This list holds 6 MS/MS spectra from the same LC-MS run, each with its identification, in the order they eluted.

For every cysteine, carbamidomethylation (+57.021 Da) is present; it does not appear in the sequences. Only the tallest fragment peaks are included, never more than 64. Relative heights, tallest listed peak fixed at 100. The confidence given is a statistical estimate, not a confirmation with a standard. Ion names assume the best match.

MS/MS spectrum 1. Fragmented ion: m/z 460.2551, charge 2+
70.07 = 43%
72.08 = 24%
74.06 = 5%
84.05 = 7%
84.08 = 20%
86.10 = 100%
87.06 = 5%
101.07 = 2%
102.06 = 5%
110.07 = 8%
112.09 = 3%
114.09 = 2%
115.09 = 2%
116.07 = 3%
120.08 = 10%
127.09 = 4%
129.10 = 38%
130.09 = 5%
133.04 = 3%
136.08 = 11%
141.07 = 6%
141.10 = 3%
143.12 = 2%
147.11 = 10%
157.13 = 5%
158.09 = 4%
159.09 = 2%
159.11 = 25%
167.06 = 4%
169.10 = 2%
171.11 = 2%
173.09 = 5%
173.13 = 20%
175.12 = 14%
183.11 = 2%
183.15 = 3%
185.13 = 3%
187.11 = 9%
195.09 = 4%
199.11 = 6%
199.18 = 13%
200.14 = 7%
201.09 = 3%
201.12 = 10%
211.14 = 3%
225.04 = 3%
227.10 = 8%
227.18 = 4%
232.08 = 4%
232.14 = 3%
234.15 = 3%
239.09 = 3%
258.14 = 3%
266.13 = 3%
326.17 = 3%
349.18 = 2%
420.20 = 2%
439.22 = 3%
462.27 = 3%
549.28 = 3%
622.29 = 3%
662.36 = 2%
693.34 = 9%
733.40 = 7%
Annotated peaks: y1 +R 175.12; y4 +CTL 549.28; y5 +L 662.36; y6 +A 733.40; b2 +SV 187.11; b3 +A 258.14; y1-NH3 158.09; b2-H2O 169.10; a2 159.11; immonium V 72.08; immonium T 74.06; immonium L/I 86.10; immonium R-NH3 112.09; immonium C(cam) 133.04
Candidate: SVALCTLR
ID confidence: 95%
Not ruled out: none

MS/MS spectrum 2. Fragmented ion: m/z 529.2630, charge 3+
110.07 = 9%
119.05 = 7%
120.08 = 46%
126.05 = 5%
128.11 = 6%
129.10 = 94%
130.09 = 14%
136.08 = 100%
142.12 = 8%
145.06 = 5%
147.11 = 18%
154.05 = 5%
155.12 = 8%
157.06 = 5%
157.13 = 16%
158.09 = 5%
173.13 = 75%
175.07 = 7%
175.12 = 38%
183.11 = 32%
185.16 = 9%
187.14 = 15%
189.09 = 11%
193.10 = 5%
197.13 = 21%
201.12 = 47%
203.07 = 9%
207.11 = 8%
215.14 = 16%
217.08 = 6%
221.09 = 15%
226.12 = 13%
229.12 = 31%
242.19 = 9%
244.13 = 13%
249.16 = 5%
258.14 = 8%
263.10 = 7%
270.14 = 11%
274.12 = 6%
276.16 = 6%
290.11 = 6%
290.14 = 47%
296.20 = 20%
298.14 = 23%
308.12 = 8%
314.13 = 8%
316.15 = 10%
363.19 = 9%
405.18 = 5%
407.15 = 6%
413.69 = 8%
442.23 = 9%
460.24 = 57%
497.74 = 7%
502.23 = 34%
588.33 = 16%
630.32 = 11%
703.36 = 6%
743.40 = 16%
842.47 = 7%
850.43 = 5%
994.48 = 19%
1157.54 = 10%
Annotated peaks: y1 +K 147.11; y2 +E 276.16; y3 +S 363.19; y4 +P 460.24; y5 +K 588.33; y6 +D 703.36; y7 +F 850.43; y9 +GS 994.48; y9²⁺ 497.74; y10 +Y 1157.54; b2 +LD 229.12; b3 +S 316.15; y1-H2O 129.10; y1-NH3 130.09; y2-H2O 258.14; y4-H2O 442.23; b3-H2O 298.14; a2 201.12; int. YGS-H2O 290.11; int. YGS 308.12; int. PSE 314.13; int. GSFD 407.15; immonium F 120.08; immonium Y 136.08
Candidate: LDSIYGSFDKPSEK
ID confidence: 99%
Not ruled out: none

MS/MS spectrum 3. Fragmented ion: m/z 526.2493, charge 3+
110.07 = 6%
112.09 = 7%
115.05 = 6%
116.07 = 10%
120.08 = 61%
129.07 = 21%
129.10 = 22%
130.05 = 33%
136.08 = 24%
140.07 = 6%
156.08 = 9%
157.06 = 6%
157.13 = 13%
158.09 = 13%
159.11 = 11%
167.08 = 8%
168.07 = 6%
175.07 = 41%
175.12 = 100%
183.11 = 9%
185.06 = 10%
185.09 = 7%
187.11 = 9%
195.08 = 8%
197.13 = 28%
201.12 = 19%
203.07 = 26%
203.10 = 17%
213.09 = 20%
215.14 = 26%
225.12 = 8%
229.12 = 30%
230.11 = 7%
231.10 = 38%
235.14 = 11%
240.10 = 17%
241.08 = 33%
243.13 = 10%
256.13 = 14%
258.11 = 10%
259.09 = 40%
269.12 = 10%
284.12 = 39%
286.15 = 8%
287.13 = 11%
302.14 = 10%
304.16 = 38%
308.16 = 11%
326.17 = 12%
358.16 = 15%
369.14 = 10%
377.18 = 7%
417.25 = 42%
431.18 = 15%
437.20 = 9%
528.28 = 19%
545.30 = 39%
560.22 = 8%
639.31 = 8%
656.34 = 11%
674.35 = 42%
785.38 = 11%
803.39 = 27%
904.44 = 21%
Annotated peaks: y1 +R 175.12; y2 +E 304.16; y3 +L 417.25; y4 +Q 545.30; y5 +E 674.35; y6 +E 803.39; y7 +T 904.44; b2 +DS 203.07; b3 +V 302.14; b4 +E 431.18; b5 +E 560.22; y1-NH3 158.09; y2-H2O 286.15; y2-NH3 287.13; y4-NH3 528.28; y5-H2O 656.34; y6-H2O 785.38; b2-H2O 185.06; b3-H2O 284.12; a2 175.07; int. SV-CO 159.11; int. SV 187.11; int. IT-H2O 197.13; int. VE-CO 201.12; int. TE-CO 203.10; int. TE-H2O 213.09; int. IT 215.14; int. EI-H2O 225.12; int. VE 229.12; int. EQ-CO 230.11; int. TE 231.10; int. EQ-H2O 240.10; int. EE-H2O 241.08; int. EI 243.13; int. EQ 258.11; int. EE 259.09; int. VEE 358.16; immonium R-NH3 112.09
Candidate: DSVEEITEEQLER
ID confidence: 99%
Not ruled out: none

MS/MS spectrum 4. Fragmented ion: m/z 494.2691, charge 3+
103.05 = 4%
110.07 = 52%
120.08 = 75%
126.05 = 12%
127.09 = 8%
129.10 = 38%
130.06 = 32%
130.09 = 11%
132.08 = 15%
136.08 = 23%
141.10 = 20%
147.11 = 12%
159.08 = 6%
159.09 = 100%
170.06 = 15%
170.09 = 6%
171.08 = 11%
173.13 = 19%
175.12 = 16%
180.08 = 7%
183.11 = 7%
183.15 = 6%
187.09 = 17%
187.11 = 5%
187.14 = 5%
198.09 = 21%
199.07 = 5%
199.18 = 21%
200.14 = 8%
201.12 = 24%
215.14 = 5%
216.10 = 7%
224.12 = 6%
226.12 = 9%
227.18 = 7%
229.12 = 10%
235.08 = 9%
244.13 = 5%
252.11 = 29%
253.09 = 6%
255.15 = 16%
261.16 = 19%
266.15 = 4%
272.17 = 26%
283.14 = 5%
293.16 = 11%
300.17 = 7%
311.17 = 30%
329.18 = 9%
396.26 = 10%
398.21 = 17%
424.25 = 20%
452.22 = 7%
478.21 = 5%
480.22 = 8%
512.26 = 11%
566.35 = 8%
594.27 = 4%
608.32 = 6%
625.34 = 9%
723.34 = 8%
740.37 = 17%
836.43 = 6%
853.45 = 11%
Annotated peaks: y1 +K 147.11; y2 +N 261.16; y3 +H 398.21; y4 +N 512.26; y5 +L 625.34; y6 +D 740.37; y7 +L 853.45; b2 +QS 216.10; b3 +L 329.18; y1-H2O 129.10; y1-NH3 130.09; y2-NH3 244.13; y5-NH3 608.32; y6-NH3 723.34; y7-NH3 836.43; b2-H2O 198.09; b2-NH3 199.07; b3-H2O 311.17; b4-H2O 424.25; int. DLNH 480.22; immonium H 110.07; immonium W 159.09
Candidate: QSLIWLDLNHNK
ID confidence: 99%
Not ruled out: none

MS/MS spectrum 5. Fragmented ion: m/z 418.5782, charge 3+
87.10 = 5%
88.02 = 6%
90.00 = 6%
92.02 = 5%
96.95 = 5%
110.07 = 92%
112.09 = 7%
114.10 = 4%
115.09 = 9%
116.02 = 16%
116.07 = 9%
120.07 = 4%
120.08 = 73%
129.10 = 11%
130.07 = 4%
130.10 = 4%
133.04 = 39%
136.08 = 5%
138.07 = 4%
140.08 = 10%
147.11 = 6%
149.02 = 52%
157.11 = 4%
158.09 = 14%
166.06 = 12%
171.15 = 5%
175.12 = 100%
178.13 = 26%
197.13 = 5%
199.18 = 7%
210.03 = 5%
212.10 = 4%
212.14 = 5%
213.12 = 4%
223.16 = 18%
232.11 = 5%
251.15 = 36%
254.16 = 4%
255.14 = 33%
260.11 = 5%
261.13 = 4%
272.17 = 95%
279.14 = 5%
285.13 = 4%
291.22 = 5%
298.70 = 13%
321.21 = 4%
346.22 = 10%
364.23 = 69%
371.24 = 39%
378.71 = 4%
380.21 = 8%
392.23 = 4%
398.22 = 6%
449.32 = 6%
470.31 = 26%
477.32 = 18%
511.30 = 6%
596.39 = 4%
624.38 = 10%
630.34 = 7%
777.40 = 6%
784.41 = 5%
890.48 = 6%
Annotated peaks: y1 +R 175.12; y2 +P 272.17; y3 +V 371.24; y4 +V 470.31; y5 +C 630.34; y6 +F 777.40; y7 +L 890.48; b3 +LIH 364.23; b4 +L 477.32; b5 +F 624.38; y1-H2O 157.11; y1-NH3 158.09; y2-NH3 255.14; b3-H2O 346.22; a2 199.18; a4 449.32; a5 596.39; int. VP 197.13; int. IH-CO 223.16; int. CV-CO 232.11; int. IH 251.15; int. CV 260.11; int. HLF 398.22; int. IHLF 511.30; immonium H 110.07; immonium R-NH3 112.09; immonium F 120.08; immonium C(cam) 133.04
Candidate: LIHLFCVVPR
ID confidence: 98%
Not ruled out: none

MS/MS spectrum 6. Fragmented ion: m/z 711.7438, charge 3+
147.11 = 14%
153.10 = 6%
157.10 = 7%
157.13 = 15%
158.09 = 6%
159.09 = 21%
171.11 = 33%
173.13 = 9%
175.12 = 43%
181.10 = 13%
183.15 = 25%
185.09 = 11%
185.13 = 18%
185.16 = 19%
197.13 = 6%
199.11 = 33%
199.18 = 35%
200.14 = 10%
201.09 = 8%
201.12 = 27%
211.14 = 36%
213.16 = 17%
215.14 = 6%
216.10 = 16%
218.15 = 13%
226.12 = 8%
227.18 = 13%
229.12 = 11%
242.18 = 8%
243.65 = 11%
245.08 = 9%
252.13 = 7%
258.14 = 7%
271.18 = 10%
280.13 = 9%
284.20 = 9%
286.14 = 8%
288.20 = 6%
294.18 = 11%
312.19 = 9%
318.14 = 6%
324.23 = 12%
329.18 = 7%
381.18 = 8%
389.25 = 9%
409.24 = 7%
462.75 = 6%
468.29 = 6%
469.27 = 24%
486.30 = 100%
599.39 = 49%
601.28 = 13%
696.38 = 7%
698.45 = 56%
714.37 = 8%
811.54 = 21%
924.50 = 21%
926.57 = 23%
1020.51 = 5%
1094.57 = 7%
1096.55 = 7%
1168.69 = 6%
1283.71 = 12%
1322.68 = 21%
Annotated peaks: y1 +R 175.12; y2 +I 288.20; y3 +T 389.25; y4 +P 486.30; y4²⁺ 243.65; y5 +I 599.39; y6 +V 698.45; y7 +I 811.54; y8 +D 926.57; y10 +EL 1168.69; y11 +D 1283.71; b2 +[Acetyl]-AS 201.09; b10 1094.57; b12 +LD 1322.68; y1-NH3 158.09; y2-NH3 271.18; y4-H2O 468.29; y4-NH3 469.27; b3-H2O 280.13; b4-H2O 381.18; int. SP-CO 157.10; int. PT-CO 171.11; int. PT-H2O 181.10; int. PL-CO 183.15; int. SP 185.09; int. IV-CO 185.16; int. TI-H2O 197.13; int. PT 199.11; int. LL-CO 199.18; int. LD-CO 201.12; int. PL 211.14; int. IV 213.16; int. TI 215.14; int. LL 227.18; int. LD 229.12; int. LK 242.18; int. DE 245.08; int. SPT 286.14; int. TPL-H2O 294.18; int. TPL 312.19; int. PLL 324.23; int. PTPL 409.24
Candidate: [Acetyl]-ASPTPLLKDELDIVIPTIR
ID confidence: 99%
Not ruled out: none

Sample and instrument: Peptides were generated by digestion with trypsin. The spectra were recorded with HCD fragmentation.